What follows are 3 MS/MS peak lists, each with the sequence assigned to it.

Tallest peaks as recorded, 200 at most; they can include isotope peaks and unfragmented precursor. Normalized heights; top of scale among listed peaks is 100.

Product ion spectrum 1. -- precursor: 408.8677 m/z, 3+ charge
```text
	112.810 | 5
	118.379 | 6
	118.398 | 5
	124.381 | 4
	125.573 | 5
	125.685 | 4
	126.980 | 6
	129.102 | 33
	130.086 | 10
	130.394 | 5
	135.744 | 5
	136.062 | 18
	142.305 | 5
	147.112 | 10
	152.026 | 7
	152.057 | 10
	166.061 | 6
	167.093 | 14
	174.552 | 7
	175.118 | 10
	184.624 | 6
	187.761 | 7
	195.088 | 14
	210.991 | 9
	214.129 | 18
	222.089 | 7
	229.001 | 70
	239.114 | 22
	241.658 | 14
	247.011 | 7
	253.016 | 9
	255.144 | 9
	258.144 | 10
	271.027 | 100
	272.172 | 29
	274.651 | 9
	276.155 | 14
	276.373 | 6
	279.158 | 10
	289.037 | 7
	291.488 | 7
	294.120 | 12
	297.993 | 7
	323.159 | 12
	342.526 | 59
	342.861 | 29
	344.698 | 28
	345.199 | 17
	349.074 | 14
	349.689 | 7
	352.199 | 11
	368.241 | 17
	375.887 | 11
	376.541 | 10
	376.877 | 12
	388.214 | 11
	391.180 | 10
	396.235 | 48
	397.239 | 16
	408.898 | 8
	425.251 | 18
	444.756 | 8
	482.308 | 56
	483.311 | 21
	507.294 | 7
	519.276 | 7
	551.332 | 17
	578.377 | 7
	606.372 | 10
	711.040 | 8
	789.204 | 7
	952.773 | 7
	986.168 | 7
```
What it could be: {"THLSHS(+79.97)PLPR": 0.98}
Matched peaks: y4 = 482.31, y2 = 272.17, y6-H3PO4++ = 344.70, b2 = 239.11, y4 13C = 483.31, y6-H3PO4++ 13C = 345.20, y5-H3PO4 = 551.33, y4++ = 241.66, b6-H3PO4++ = 323.16, y7-H3PO4++ = 388.21, b3 = 352.20, y1 = 175.12, y2-NH3 = 255.14, y8-H3PO4++ = 444.76

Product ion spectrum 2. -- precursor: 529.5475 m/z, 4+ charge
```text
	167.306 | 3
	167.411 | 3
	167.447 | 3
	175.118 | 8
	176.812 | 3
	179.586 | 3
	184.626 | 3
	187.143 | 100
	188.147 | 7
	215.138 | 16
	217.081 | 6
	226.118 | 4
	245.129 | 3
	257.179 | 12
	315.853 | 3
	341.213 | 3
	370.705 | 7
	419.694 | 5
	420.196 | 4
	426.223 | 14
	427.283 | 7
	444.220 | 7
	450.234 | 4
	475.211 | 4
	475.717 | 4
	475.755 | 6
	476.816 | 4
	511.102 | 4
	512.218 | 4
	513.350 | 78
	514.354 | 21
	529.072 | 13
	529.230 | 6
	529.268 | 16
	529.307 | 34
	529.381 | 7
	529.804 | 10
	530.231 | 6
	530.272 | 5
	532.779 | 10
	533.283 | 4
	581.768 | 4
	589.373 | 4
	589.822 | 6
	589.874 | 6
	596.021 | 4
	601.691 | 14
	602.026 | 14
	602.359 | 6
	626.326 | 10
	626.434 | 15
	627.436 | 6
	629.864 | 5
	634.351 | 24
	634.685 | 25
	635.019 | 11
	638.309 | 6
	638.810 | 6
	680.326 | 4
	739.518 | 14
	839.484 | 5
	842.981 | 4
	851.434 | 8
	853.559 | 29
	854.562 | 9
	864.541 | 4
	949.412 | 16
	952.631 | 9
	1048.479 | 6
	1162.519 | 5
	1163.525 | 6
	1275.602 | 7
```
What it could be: {"TISEARLS(+79.97)PQVNLLPIKR": 0.95}
Matched peaks: a2 = 187.14, y4 = 513.35, y7 = 853.56, y16+++ 13C = 634.69, y16+++ = 634.35, y4 13C = 514.35, b2 = 215.14, y5 = 626.43, y6 = 739.52, y4++ = 257.18, y16+++ 13C2 = 635.02, y7 13C = 854.56, y8 = 952.63, y1 = 175.12, int. SEAR = 444.22, a2 13C = 188.15, y7++ = 427.28, y10++ 13C = 589.87, int. SE = 217.08, y5 13C = 627.44, y8++ = 476.82, y10++ = 589.37, int. PQ = 226.12, y14++ = 842.98, int. NLL = 341.21

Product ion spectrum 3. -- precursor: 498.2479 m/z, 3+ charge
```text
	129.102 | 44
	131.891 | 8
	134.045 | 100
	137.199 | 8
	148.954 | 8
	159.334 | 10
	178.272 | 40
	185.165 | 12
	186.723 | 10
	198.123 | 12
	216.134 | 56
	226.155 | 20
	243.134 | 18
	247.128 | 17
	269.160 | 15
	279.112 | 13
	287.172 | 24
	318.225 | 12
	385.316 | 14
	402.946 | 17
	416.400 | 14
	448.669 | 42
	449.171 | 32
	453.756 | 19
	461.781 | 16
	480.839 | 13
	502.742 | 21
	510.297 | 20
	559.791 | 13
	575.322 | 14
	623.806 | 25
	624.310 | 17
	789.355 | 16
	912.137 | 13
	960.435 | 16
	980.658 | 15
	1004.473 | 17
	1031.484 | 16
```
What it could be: {"SKAPKS(+79.97)PEVIEID": 0.98}
Matched peaks: y1 = 134.05, b2 = 216.13, b11++ = 623.81, b3 = 287.17, b9++ = 502.74, int. PK = 226.16, b10-H3PO4++ = 510.30, b9-H3PO4++ = 453.76, int. IE = 243.13, b11++ 13C = 624.31, y2 = 247.13, b9 = 1004.47, b3-H2O = 269.16, b2-H2O = 198.12

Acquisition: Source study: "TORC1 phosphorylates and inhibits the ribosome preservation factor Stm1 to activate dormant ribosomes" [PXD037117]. Species in the dataset: Saccharomyces cerevisiae and Homo sapiens. The study asks how TORC1 controls dormant ribosomes held by the preservation factor Stm1 under rapamycin or nitrogen starvation, and whether TORC1 phosphorylates Stm1 on re-feeding; the mammalian ortholog SERBP1 is also studied. Instrument of acquisition: Orbitrap Fusion Lumos.